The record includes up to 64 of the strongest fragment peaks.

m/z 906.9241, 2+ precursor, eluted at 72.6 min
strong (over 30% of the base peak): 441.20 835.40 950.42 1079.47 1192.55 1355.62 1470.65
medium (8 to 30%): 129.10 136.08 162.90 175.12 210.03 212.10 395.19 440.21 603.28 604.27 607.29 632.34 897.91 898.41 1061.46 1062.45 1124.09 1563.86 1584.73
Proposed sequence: QTLDYIEDEVNNGFR
Probability correct: 99%
Competing matches: -
Calculated monoisotopic mass: 1811.8326 Da
Mass error: +0.6 ppm
Bonds covered: 8 of 14
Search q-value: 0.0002
Protein: t-SNARE coiled-coil homology domain-containing protein (ASPBRDRAFT_418688, A0A1L9U4B8)
Residues: 94-108
Taxon: Aspergillus brasiliensis
Precursor neutral mass: 1811.834 Da
Stretches of unproven order: Q1-L3, E9-V10, N11-F14
Ions assigned: {"175.12": "y1 +R", "607.29": "y5", "835.40": "y7 +EV", "950.42": "y8 +D", "1079.47": "y9 +E", "1192.55": "y10 +I", "1355.62": "y11 +Y", "1470.65": "y12 +D", "1061.46": "y9-H2O", "1062.45": "y9-NH3", "212.10": "b2-H2O", "440.21": "b4-H2O", "441.20": "b4-NH3", "603.28": "b5-H2O", "897.91": "p-H2O++", "898.41": "p-NH3++", "136.08": "immonium Y"}

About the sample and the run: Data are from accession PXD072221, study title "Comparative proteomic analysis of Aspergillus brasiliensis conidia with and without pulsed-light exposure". This sample is of Aspergillus brasiliensis CBS 101740 origin. Sample details: strain: CBS 101740; material: conidia; treatment: pulsed light; dose: 1.24 J/cm2. Proteins were proteolysed with trypsin. Analysis was carried out on Q Exactive HF.